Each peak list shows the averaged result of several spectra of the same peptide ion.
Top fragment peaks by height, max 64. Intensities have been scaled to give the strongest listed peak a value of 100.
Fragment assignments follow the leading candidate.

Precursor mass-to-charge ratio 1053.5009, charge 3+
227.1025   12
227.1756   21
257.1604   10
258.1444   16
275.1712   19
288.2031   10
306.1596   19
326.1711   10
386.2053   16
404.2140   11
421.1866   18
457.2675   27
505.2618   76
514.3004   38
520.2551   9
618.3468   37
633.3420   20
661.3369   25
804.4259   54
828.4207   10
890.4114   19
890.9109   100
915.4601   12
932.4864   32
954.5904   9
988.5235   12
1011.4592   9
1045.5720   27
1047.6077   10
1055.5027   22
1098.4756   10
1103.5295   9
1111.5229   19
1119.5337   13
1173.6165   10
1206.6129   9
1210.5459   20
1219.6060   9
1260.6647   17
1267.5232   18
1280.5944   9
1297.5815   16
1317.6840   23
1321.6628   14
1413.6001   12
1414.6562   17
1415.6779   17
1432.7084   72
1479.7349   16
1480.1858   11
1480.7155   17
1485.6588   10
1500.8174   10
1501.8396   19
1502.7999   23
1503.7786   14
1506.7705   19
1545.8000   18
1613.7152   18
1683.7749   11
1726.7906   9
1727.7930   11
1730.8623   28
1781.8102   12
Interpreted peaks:
mz,ion
275.1712,y2 +QK
404.2140,y3 +E
505.2618,y4 +T
618.3468,y5 +I
804.4259,y6 +W
932.4864,y7 +Q
1045.5720,y8 +L
1173.6165,y9 +Q
1260.6647,y10 +S
1317.6840,y11 +G
1432.7084,y12 +N[Deamidated]
1545.8000,y13 +I
1730.8623,y15 +GQ
1210.5459,b10
1297.5815,b11 +S
1485.6588,b13 +MG
1613.7152,b14 +Q
1726.7906,b15 +I
257.1604,y2-H2O
258.1444,y2-NH3
386.2053,y3-H2O
915.4601,y7-NH3
1415.6779,y12-NH3
828.4207,y14-H2O++
1219.6060,y21-NH3++
1727.7930,b15 iso1
Proposed peptide: TVMDQEQQHLSMGQIN[Deamidated]GSQLQWITEQK
Match probability: 99%
Modifications: deamidation on N16
Residues the ladder does not order: T1-L10, Q26-K27

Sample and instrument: The sample is from Escherichia coli. Method used for fragmentation: HCD.